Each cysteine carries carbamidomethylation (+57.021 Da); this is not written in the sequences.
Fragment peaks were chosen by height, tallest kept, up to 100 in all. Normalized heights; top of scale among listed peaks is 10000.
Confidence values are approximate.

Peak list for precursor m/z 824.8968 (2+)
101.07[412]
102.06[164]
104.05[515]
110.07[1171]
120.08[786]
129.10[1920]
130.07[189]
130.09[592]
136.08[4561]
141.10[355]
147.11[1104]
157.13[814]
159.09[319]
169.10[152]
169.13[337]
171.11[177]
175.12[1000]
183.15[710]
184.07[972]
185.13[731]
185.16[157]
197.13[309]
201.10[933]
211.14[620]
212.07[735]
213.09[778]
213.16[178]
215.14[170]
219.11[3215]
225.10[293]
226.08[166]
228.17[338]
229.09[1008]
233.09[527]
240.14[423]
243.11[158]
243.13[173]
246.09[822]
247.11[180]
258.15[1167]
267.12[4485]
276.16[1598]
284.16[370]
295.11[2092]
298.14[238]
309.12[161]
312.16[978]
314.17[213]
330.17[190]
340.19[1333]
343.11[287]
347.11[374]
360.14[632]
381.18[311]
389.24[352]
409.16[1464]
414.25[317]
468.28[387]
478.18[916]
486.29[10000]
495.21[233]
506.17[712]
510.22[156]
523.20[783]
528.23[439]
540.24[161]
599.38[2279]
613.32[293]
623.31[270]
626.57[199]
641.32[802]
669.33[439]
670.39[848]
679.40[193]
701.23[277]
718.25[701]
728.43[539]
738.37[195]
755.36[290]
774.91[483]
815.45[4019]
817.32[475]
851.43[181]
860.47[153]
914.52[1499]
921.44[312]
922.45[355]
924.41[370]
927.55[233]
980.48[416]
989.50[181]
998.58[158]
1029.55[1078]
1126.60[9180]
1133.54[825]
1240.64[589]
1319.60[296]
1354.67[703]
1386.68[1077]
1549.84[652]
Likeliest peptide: YMNNPDVSELPIEK, probability 99%
PTMs: none
Mass error: -1.4 ppm
Intensity explained: 70%
Bonds covered: 12 of 13
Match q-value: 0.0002
Order not fixed by the main ion series: Y1-M2
Ions assigned: 486.29 [y4], 1126.60 [y10], 136.08 [Imm-Y], 267.12 [a2], 815.45 [y7], 599.38 [y5], 295.11 [b2], 129.10 [y1-18], 276.16 [y2], 914.52 [y8], 409.16 [b3], 340.19 [internal ELP], 258.15 [y2-18], 147.11 [y1], 1029.55 [y9], 229.09 [internal NN], 312.16 [internal PDV], 201.10 [internal NN-28], 246.09 [internal MN], 641.32 [internal PDVSEL], 523.20 [b4], 213.09 [internal PD], 506.17 [b4-17], 183.15 [internal LP-28], 718.25 [b6-17], 360.14 [internal MNN], 211.14 [internal LP], 130.09 [y1-17], 1240.64 [y11], 728.43 [y6], 104.05 [Imm-M], 817.32 [b7-17], 669.33 [y12-17^2], 528.23 [internal PDVSE], 468.28 [y4-18], 389.24 [y3], 330.17 [internal SEL], 243.13 [internal EL], 215.14 [internal EL-28], 102.06 [Imm-E]

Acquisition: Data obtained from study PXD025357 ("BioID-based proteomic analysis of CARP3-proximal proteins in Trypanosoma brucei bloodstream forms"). Biological source: Trypanosoma brucei. Recorded for this sample: material: cells; time: bloodstream form. The sample was digested using trypsin. Recorded on Q Exactive. Charge deconvolution was applied to those fragments whose charge was readable.